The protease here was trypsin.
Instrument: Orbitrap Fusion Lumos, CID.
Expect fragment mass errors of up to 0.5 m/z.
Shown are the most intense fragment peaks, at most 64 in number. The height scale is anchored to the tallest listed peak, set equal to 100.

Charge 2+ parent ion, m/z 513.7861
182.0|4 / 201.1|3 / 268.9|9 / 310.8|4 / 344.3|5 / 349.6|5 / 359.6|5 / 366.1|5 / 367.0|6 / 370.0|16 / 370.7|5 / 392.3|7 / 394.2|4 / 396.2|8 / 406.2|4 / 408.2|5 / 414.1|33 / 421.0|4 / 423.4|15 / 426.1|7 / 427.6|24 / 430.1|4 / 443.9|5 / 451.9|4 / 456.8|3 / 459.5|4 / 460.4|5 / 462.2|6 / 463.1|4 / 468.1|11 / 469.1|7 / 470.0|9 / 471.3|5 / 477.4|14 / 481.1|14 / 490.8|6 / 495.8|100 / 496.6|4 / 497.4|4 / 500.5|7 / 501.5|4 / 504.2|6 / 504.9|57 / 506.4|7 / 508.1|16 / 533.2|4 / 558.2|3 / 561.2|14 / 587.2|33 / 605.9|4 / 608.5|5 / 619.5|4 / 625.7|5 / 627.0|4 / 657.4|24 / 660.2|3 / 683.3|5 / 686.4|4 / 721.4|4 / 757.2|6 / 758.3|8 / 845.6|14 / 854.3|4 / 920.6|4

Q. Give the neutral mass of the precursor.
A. 1025.558 Da, i.e. (m/z − 1.00728) × 2.

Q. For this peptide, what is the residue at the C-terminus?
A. Residue: tyrosine (Y).

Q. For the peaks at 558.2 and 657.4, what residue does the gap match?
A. Taking the difference yields 99.2, in agreement with valine (V), residue mass 99.1.

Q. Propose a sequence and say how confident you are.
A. (tmt)-NTIVTSY
Confidence in the match: fairly high, 95%

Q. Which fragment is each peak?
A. 182.0: y1 | 268.9: y2 | 370.0: y3 | 683.3: y6 | 344.3: b1 | 558.2: b3 | 657.4: b4 | 758.3: b5 | 845.6: b6 | 504.9: parent-18^2

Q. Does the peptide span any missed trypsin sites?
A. None present.

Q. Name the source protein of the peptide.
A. Aconitate hydratase, mitochondrial (Aco2, Q9ER34), residues 466 to 472.

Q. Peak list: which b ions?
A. b1, b3, b4, b5 and b6.